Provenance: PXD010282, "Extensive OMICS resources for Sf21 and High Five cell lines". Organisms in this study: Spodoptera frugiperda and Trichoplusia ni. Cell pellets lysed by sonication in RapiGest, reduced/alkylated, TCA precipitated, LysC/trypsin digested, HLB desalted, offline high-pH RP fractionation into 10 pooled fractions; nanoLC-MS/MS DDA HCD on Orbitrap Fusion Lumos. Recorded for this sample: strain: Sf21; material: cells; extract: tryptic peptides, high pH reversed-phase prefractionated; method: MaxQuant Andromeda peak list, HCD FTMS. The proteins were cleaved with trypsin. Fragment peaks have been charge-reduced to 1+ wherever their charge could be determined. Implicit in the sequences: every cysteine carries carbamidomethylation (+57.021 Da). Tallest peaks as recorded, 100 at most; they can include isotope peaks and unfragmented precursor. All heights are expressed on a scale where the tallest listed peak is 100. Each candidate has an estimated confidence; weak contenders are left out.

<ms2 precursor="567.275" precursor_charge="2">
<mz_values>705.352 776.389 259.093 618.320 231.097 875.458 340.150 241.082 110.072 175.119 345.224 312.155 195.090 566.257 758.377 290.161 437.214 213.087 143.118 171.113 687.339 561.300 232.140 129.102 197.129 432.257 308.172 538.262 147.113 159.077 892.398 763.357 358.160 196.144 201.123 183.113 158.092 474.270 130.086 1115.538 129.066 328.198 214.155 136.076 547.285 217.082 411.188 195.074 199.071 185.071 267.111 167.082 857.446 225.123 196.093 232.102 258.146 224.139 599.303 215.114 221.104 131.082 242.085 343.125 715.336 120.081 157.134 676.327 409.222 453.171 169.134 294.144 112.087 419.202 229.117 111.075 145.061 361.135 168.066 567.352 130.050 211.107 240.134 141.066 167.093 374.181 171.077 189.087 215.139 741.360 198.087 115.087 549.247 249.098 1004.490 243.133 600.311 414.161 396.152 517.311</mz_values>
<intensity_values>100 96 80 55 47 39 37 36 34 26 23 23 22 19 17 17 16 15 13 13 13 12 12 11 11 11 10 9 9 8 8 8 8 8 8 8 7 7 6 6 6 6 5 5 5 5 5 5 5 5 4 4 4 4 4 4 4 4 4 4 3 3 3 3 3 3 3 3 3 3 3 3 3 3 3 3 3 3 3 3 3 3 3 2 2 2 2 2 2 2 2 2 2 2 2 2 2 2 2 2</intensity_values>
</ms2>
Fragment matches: {"175.119": "y1+", "232.140": "y2+", "345.224": "y3+", "474.270": "y4+", "561.300": "y5+", "618.320": "y6+", "705.352": "y7+", "776.389": "y8+", "875.458": "y9+", "259.093": "b2+", "358.160": "b3+", "158.092": "y1-NH3+", "215.114": "y2-NH3+", "328.198": "y3-NH3+", "687.339": "y7-H2O+", "758.377": "y8-H2O+", "857.446": "y9-H2O+", "241.082": "b2-H2O+", "340.150": "b3-H2O+", "411.188": "b4-H2O+", "231.097": "a2+", "131.082": "internal AS-CO", "141.066": "internal AS-H2O", "143.118": "internal VA-CO", "145.061": "internal SG", "159.077": "internal AS", "171.113": "internal VA", "189.087": "internal SE-CO", "199.071": "internal SE-H2O", "201.123": "internal EV-CO", "211.107": "internal EV-H2O", "215.139": "internal EL-CO", "217.082": "internal SE", "225.123": "internal EL-H2O", "229.117": "internal EV", "240.134": "internal VAS-H2O", "243.133": "internal EL", "258.146": "internal VAS", "361.135": "internal SGSE", "112.087": "imm. R-NH3", "232.102": "a2+ iso1", "242.085": "b2-H2O+ iso1"}
Hits: {"EEVASGSELGR": "near certain"}
Elemental formula: C45H76N14O20; Monoisotopic mass: 1132.5360 Da; Explained intensity: 66%; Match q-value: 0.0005; From protein: Adenylate kinase (LOC118272363, A0A2H1WLV9); Protein positions: 54-64; Observed mass: 1132.535 Da